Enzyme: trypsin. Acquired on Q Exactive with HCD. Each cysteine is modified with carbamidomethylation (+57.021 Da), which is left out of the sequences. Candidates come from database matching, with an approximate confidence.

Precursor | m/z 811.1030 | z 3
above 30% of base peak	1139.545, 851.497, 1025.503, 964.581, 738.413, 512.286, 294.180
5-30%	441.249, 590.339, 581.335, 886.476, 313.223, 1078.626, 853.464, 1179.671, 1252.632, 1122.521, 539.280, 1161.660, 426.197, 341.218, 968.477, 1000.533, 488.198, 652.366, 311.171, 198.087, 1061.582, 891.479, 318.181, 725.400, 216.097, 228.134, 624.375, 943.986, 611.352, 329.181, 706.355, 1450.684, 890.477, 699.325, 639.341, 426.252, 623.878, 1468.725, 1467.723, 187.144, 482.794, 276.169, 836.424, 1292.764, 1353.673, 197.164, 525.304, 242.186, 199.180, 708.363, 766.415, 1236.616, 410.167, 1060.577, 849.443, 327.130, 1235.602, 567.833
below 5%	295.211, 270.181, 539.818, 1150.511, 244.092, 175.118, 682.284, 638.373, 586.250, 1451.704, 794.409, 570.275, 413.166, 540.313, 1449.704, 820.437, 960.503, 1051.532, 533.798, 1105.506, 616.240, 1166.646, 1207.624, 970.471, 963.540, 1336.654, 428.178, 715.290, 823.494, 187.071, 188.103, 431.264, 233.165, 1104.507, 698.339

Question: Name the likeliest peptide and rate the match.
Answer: KALPDGGVIINTLNGDQNVAFFK, probability 99%

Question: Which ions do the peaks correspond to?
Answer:
| m/z | ion |
|---|---|
| 294.180 | y2 |
| 441.249 | y3 |
| 512.286 | y4 |
| 611.352 | y5 |
| 725.400 | y6 |
| 853.464 | y7 |
| 968.477 | y8 |
| 1025.503 | y9 |
| 1139.545 | y10 |
| 570.275 | y10(2+) |
| 1252.632 | y11 |
| 1353.673 | y12 |
| 1467.723 | y13 |
| 313.223 | b3 |
| 525.304 | b5 |
| 639.341 | b7 |
| 738.413 | b8 |
| 851.497 | b9 |
| 426.252 | b9(2+) |
| 964.581 | b10 |
| 482.794 | b10(2+) |
| 1078.626 | b11 |
| 539.818 | b11(2+) |
| 1179.671 | b12 |
| 590.339 | b12(2+) |
| 1292.764 | b13 |
| 960.503 | b19(2+) |
| 276.169 | y2-H2O |
| 708.363 | y6-NH3 |
| 836.424 | y7-NH3 |
| 1122.521 | y10-NH3 |
| 1235.602 | y11-NH3 |
| 1336.654 | y12-NH3 |
| 1449.704 | y13-H2O |
| 1450.684 | y13-NH3 |
| 1051.532 | y20-NH3(2+) |
| 295.211 | b3-H2O |
| 311.171 | b7-H2O(2+) |
| 1161.660 | b12-H2O |
| 581.335 | b12-H2O(2+) |
| 638.373 | b13-NH3(2+) |
| 188.103 | internal NT-CO |
| 198.087 | internal NT-H2O |
| 216.097 | internal NT |
| 228.134 | internal IN |
| 244.092 | internal DQ |
| 270.181 | internal GVI |
| 318.181 | internal VAF |
| 327.130 | internal PDGG |
| 329.181 | internal INT |
| 341.218 | internal IIN |
| 426.197 | internal PDGGV |
| 539.280 | internal PDGGVI |
| 1236.616 | y11-NH3 13C |
| 1468.725 | y13 13C |

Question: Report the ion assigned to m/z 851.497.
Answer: The ion b9 gives the peak at m/z 851.497; it corresponds to the first 9 residues (KALPDGGVI), charge 1+.